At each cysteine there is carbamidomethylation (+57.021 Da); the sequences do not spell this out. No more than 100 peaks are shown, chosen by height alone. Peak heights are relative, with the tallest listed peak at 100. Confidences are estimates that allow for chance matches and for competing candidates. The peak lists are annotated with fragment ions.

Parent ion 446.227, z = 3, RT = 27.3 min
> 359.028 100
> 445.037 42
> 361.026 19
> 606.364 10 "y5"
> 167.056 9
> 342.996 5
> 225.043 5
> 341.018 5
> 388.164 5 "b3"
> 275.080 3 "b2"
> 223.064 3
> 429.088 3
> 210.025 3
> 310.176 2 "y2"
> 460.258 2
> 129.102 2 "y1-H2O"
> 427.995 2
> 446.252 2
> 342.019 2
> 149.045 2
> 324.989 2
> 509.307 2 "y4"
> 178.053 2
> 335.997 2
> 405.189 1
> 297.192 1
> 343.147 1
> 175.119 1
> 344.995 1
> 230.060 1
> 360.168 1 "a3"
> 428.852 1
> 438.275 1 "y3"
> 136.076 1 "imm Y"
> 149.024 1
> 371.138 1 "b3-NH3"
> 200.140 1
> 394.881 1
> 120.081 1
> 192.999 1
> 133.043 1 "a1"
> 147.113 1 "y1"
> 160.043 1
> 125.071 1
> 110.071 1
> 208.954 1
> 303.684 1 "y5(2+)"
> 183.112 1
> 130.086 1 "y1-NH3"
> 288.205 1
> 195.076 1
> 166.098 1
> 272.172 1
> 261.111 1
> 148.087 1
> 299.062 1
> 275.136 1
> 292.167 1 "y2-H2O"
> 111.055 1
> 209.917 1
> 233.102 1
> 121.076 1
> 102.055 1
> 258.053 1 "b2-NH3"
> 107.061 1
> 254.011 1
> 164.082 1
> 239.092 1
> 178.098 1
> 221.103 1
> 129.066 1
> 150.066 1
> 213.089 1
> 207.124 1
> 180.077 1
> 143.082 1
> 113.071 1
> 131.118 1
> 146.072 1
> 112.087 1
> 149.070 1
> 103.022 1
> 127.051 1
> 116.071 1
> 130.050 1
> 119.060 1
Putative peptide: CNIQTNPAKYK 90%
Elemental formula: C57H93N17O18S | Monoisotopic mass: 1335.6605 Da

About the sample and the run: The sample was taken from Chlamydomonas reinhardtii. Lipid droplets isolated by sucrose gradient flotation from French-press lysed N-starved cells, detergent and salt washed, trypsin digested, nanoLC-MS/MS on Q Exactive HF, label-free. Recorded for this sample: material: isolated lipid droplets; treatment: nitrogen starvation; genotype: abhd1-1 knockout. Peptides were generated by digestion with trypsin. The mass spectrometer was Q Exactive HF.